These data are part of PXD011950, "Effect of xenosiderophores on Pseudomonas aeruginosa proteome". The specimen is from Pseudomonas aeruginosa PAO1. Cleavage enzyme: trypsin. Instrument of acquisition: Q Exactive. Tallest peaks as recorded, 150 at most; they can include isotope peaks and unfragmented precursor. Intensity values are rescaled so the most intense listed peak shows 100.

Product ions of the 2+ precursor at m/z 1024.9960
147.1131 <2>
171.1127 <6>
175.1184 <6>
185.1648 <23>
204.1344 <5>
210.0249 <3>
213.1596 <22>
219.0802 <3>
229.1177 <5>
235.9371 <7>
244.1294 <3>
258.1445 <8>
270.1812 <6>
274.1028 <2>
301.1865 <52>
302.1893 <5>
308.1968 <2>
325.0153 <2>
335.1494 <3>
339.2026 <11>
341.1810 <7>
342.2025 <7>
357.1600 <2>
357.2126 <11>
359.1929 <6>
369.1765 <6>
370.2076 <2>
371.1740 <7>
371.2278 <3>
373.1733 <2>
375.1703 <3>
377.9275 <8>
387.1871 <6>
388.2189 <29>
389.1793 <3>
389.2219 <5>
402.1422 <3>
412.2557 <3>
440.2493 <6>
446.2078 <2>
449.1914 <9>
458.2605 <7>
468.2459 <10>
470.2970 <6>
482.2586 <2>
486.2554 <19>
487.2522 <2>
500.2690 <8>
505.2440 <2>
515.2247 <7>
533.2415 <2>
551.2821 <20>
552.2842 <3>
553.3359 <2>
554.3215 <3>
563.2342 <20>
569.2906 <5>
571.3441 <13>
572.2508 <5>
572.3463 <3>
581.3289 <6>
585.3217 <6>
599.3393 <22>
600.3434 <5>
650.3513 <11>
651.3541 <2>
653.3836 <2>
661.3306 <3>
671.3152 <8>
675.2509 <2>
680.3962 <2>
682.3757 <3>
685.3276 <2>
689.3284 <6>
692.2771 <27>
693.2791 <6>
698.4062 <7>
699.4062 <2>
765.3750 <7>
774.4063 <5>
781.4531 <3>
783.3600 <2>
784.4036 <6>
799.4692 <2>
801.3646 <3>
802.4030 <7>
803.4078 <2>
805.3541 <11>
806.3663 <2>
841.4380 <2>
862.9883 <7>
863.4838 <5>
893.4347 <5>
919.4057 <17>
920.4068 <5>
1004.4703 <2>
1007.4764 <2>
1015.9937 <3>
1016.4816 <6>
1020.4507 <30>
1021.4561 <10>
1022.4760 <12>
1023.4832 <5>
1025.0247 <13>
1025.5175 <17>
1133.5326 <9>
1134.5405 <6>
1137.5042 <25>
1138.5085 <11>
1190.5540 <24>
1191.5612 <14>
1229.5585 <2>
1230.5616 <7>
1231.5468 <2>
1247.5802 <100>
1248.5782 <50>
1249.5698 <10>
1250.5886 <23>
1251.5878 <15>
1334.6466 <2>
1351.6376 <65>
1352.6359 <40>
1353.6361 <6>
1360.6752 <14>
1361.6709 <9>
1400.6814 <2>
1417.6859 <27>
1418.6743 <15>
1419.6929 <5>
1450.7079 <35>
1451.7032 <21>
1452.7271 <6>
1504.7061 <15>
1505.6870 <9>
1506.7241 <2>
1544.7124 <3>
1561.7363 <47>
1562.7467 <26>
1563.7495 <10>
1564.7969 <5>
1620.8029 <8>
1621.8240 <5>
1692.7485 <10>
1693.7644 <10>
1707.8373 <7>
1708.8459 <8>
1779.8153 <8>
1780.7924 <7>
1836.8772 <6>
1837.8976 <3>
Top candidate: IGVSMGSGIGGLTNIENNC(cam)R - 0.99
Modified residues: carbamidomethylation on C19; Bonds covered: 18 of 19; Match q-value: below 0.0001; Protein: 3-oxoacyl-[acyl-carrier-protein] synthase 2 (fabF1, G3XDA2); Protein positions: 101-120; Precursor neutral mass: 2047.977 Da
Peak identities:
b2: 171.1127
y1: 175.1184
int(SM): 219.0802
int(GVS): 244.1294
int(SGI): 258.1445
b3: 270.1812
y2: 335.1494
b4-H2O: 339.2026
b4: 357.2126
int(GVSM): 375.1703
y3: 449.1914
y4: 563.2342
a8: 661.3306
b8-H2O: 671.3152
y5-NH3: 675.2509
b8: 689.3284
y5: 692.2771
y5 iso1: 693.2791
b9-H2O: 784.4036
b9: 802.4030
b9 iso1: 803.4078
y6: 805.3541
y7: 919.4057
y7 iso1: 920.4068
precursor-H2O 2+: 1015.9937
precursor-NH3 2+: 1016.4816
y8: 1020.4507
y8 iso1: 1021.4561
y9: 1133.5326
y9 iso1: 1134.5405
y10: 1190.5540
y10 iso1: 1191.5612
y11-H2O: 1229.5585
y11-NH3: 1230.5616
y11: 1247.5802
y11 iso1: 1248.5782
y12: 1360.6752
y12 iso1: 1361.6709
y13: 1417.6859
y14: 1504.7061
y15-NH3: 1544.7124
y15: 1561.7363
y15 iso1: 1562.7467
y15 iso2: 1563.7495
y17: 1779.8153
Looks chimeric with: LVESGLVTLDEQDVYSPGK [z=2] - y1 147.1131, y2 204.1344, b2 213.1596, y3 301.1865, b3 342.2025, y4 388.2189, b5 486.2554, y5 551.2821, b6 599.3393, y6 650.3513, b7 698.4062, y7 765.3750, y8 893.4347, y9 1022.4760, y10 1137.5042, y11 1250.5886, y12 1351.6376, y13 1450.7079, y15 1620.8029, y16 1707.8373, y17 1836.8772